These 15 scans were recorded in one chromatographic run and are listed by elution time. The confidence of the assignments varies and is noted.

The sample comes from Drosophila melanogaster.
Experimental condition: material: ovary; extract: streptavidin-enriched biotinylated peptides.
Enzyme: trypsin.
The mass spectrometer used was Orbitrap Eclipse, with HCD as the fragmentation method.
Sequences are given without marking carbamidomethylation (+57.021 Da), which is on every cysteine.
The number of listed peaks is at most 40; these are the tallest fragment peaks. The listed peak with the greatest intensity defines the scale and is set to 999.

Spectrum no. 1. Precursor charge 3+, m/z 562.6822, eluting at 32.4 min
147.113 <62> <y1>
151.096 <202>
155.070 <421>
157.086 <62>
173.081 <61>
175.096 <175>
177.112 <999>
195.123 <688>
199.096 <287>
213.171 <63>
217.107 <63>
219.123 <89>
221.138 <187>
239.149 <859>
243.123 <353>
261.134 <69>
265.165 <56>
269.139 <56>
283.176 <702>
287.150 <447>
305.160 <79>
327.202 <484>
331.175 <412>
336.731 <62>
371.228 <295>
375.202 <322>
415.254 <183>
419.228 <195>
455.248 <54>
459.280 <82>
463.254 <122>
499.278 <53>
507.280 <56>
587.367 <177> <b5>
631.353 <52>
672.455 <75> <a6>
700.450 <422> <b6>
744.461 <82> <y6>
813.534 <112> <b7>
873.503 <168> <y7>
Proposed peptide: IVRAFLIEEQKIVK - 0.90
Mods: none
Monoisotopic mass: 1685.0240 Da
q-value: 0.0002
Neutral mass: 1685.025 Da

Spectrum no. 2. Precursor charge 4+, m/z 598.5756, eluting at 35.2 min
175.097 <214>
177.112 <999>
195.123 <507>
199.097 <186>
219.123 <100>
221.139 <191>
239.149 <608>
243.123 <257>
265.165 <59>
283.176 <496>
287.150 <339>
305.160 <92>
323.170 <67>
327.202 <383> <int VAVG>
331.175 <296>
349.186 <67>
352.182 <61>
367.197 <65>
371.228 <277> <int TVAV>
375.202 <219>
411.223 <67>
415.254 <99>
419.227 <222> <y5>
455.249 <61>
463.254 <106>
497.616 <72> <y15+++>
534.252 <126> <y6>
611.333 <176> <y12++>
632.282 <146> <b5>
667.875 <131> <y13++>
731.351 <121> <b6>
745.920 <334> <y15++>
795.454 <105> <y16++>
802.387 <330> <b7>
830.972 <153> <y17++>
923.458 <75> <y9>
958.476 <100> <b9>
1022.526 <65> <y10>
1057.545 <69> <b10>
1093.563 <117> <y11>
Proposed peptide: DMRQTVAVGVIKAVNFKDASGGK - 0.99
Mods: none
Monoisotopic mass: 2390.2740 Da
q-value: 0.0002
Protein's organism: Drosophila melanogaster
Neutral mass: 2390.273 Da

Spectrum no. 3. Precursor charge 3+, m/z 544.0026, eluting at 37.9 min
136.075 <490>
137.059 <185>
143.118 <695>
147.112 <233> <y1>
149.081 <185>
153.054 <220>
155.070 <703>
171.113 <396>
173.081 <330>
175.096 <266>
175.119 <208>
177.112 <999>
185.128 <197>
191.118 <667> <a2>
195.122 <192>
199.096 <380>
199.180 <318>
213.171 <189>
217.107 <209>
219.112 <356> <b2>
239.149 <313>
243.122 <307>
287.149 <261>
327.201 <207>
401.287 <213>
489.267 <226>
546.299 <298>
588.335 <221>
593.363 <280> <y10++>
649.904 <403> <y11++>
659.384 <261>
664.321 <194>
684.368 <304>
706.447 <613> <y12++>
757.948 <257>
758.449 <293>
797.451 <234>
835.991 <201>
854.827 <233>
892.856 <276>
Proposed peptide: AFLIEEQKIVKALK - 0.90
Mods: none
Monoisotopic mass: 1628.9865 Da
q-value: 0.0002
Neutral mass: 1628.986 Da

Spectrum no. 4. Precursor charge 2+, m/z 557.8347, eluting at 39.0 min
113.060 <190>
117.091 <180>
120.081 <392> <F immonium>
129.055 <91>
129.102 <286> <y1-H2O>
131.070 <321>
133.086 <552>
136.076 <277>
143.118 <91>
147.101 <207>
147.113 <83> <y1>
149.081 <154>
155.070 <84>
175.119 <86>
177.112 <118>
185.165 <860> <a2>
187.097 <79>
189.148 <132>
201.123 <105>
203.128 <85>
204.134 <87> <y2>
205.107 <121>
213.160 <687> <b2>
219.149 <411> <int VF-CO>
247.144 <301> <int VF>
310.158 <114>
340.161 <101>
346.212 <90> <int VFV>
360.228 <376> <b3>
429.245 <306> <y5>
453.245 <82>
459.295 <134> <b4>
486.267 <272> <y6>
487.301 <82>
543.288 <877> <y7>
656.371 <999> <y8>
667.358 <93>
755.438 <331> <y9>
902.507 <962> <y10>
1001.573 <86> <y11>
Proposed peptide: IVFVLGGPGAGK - 0.99
Mods: none
Monoisotopic mass: 1113.6546 Da
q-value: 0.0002
Protein's organism: Drosophila melanogaster
Neutral mass: 1113.655 Da

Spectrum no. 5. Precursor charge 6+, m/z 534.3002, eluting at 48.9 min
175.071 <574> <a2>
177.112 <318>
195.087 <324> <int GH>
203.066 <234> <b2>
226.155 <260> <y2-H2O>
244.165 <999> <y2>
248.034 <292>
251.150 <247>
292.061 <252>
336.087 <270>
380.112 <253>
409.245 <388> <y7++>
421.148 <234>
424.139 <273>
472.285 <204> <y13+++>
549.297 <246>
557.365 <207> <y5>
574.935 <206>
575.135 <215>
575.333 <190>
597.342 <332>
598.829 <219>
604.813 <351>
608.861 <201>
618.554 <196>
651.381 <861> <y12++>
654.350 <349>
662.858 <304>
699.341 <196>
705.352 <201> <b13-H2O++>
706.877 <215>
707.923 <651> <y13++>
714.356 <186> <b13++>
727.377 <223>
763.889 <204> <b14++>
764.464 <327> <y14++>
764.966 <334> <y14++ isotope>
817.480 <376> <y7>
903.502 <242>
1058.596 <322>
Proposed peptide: DSQGHVFATRLTNVFIIGKGNKPYISLPK - 0.90
Mods: none
Monoisotopic mass: 3199.7506 Da
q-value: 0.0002
Protein's organism: Drosophila melanogaster
Neutral mass: 3199.758 Da

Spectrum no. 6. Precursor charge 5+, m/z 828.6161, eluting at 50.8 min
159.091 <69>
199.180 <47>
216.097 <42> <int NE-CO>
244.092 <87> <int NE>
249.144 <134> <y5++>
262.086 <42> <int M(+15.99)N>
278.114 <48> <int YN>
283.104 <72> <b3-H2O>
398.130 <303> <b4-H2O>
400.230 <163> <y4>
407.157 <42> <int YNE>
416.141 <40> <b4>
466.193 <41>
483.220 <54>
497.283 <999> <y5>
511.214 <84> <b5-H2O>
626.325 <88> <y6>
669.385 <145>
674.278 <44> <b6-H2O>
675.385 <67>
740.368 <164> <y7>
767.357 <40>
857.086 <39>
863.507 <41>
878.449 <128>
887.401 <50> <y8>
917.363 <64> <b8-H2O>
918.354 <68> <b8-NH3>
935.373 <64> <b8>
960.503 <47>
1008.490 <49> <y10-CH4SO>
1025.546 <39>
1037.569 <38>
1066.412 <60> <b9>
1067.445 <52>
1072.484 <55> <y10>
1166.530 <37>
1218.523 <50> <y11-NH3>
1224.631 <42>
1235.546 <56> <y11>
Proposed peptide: EGNDLYNEMIEGGVISLKDKTSKVALVYGQM(+15.99)NEPPGAR - 0.90
Mods: oxidation on M31
Monoisotopic mass: 4138.0351 Da
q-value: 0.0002
Neutral mass: 4138.044 Da

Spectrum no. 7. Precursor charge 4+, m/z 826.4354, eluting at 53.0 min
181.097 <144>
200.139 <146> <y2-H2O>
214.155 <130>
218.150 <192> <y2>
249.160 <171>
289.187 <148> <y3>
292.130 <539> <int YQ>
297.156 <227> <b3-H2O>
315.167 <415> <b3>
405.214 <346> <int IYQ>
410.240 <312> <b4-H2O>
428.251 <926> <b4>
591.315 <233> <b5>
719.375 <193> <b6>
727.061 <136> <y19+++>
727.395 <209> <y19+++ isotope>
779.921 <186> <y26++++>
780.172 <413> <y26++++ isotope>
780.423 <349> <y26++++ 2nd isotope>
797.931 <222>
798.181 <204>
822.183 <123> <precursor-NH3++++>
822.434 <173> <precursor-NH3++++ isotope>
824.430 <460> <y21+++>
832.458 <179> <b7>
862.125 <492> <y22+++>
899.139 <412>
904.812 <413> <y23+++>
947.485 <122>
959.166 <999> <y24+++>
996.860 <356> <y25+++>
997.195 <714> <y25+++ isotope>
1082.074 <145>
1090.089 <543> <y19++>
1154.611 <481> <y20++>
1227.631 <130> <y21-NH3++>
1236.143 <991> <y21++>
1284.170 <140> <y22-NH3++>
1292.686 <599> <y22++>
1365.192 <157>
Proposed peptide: DAKIYQIYEGTSQIQRLIISRNMYEAAK - 0.90
Mods: none
Monoisotopic mass: 3301.7129 Da
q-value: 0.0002
Protein's organism: Drosophila melanogaster
Neutral mass: 3301.712 Da

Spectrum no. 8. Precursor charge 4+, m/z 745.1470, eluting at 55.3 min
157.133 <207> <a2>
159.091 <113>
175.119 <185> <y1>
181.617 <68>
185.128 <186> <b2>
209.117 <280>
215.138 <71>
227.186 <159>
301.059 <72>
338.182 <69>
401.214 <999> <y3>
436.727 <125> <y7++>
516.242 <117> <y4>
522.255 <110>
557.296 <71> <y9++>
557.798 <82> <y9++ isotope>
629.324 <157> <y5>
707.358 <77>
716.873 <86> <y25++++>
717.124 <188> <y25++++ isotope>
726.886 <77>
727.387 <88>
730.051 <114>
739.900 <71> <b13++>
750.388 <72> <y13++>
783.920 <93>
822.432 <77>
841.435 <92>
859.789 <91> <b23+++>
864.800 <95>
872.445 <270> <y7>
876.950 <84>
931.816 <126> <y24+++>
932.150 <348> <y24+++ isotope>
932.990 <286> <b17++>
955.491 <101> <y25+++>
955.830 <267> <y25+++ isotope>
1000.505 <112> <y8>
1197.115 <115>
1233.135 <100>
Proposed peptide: IASDYLKGRVFEVSLADLQKDIDPER - 0.90
Mods: none
Monoisotopic mass: 2976.5557 Da
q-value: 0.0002
Protein's organism: Drosophila melanogaster
Neutral mass: 2976.559 Da

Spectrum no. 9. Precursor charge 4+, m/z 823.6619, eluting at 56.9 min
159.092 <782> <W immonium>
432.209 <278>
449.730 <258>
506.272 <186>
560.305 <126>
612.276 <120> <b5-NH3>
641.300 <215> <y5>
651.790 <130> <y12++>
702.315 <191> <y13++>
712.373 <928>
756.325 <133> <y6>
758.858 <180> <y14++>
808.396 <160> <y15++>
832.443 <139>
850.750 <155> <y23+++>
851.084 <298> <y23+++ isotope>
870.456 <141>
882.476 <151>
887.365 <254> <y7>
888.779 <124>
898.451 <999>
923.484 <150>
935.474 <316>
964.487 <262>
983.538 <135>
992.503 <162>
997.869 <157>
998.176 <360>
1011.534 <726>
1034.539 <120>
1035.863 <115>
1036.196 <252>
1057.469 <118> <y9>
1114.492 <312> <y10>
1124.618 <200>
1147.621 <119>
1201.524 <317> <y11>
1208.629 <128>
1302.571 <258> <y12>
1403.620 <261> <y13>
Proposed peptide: WTNNLLPSRQFGYVVLTTSGGIMDHEEAR - 0.90
Mods: none
Monoisotopic mass: 3290.6142 Da
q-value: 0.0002
Neutral mass: 3290.618 Da

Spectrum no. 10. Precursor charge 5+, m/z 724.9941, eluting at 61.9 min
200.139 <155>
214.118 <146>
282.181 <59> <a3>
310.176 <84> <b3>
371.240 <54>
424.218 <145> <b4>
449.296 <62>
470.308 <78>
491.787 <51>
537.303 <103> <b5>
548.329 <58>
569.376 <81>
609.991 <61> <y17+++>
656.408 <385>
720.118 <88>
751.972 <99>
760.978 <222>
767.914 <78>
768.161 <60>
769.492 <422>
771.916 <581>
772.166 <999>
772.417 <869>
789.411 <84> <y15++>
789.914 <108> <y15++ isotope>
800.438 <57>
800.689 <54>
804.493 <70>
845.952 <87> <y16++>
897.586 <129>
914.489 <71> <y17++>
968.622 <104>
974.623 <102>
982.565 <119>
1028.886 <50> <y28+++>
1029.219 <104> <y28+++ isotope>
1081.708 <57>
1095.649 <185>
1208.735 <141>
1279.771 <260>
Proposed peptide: (-17.03)-QVVNIPSFVVRLDSQKHIDFSLKSPFGGGRPGR - 0.60
Neutral mass: 3619.934 Da

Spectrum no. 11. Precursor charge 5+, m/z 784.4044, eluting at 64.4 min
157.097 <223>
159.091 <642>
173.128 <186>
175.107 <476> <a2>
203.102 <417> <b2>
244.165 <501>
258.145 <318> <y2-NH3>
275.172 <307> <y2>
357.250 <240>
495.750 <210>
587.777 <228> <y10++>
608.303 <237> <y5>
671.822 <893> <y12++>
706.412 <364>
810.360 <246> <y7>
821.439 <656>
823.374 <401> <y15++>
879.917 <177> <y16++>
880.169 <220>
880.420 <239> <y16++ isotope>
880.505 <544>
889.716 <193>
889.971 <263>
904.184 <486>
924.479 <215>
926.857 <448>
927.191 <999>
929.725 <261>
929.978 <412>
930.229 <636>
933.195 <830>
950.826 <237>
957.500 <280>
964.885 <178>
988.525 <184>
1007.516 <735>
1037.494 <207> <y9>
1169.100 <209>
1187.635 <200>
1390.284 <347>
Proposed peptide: TTCSSSLAVQLSKVRESVLIISTDPAHNISDAFDQK - 0.90
Mods: only the fixed ones
Monoisotopic mass: 3916.9840 Da
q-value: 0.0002
Protein's organism: Drosophila melanogaster
Neutral mass: 3916.986 Da

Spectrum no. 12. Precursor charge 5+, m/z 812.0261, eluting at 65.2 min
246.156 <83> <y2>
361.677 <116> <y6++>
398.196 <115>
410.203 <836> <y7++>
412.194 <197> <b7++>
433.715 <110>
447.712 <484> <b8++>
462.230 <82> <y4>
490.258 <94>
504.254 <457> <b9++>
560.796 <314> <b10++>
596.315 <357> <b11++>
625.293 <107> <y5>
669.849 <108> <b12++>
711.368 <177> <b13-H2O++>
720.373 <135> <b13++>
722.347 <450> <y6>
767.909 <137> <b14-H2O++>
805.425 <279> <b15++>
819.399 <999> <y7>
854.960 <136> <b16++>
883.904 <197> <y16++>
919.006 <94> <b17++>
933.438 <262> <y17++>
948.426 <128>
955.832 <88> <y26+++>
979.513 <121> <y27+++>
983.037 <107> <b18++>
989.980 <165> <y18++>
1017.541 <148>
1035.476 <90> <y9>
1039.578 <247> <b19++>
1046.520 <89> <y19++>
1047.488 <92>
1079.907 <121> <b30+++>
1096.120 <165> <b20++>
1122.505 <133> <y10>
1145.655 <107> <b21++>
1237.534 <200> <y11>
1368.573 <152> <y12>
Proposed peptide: NGQTREHALLAFTLGVKQLIVGVNKMDSSEPPYSEAR - 0.99
Mods: none
Monoisotopic mass: 4055.0898 Da
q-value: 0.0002
Protein's organism: Drosophila melanogaster
Neutral mass: 4055.094 Da

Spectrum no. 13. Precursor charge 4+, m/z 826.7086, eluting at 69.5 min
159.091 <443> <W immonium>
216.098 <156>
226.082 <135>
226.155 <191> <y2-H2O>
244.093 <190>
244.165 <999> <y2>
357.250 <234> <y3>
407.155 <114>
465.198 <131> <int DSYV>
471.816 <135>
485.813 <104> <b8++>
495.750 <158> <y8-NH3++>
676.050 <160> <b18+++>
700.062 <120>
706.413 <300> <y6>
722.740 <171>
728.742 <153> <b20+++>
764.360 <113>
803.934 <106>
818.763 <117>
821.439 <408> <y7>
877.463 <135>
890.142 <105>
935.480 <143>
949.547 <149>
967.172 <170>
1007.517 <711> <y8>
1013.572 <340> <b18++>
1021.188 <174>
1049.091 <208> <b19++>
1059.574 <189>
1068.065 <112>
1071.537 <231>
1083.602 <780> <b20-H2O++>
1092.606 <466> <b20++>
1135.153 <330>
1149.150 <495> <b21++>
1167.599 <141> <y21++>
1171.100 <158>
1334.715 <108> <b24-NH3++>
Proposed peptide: KFVIRNIVEAAAVRDITEASIWDSYVLPK - 0.90
Mods: none
Monoisotopic mass: 3302.8027 Da
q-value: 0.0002
Protein's organism: Drosophila melanogaster
Neutral mass: 3302.805 Da

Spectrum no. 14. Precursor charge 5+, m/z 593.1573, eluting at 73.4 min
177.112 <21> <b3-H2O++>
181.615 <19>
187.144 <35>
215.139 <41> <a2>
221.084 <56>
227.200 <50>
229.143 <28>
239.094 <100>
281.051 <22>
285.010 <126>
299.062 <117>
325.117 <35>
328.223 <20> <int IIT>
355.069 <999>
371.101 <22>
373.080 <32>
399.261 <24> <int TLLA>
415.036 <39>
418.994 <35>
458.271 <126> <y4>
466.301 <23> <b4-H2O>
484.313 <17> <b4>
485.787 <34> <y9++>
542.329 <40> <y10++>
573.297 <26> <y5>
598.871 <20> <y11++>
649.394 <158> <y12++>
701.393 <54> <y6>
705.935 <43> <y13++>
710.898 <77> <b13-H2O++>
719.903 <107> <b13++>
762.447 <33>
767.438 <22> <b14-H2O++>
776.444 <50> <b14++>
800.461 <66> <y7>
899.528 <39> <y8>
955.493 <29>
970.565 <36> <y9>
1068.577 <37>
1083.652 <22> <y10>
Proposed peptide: EIKILENLRGGTNIITLLAVVKDPVSR - 0.90
Mods: none
Monoisotopic mass: 2960.7386 Da
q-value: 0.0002
Protein's organism: Drosophila melanogaster
Neutral mass: 2960.750 Da

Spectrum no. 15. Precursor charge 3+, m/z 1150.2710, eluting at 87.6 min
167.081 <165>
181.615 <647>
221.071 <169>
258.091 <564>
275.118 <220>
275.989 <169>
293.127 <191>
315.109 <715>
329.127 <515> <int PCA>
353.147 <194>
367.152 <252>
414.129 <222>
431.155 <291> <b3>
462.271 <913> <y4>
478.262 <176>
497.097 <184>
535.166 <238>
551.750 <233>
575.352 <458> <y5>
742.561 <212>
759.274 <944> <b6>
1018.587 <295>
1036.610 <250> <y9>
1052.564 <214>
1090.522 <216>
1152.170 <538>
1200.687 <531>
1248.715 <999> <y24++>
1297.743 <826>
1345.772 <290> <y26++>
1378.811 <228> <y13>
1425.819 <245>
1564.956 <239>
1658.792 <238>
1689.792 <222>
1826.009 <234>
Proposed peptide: WEDPCAPPPPPPLPTSAFLATGLGYLKLPAFK - 0.60
Neutral mass: 3447.791 Da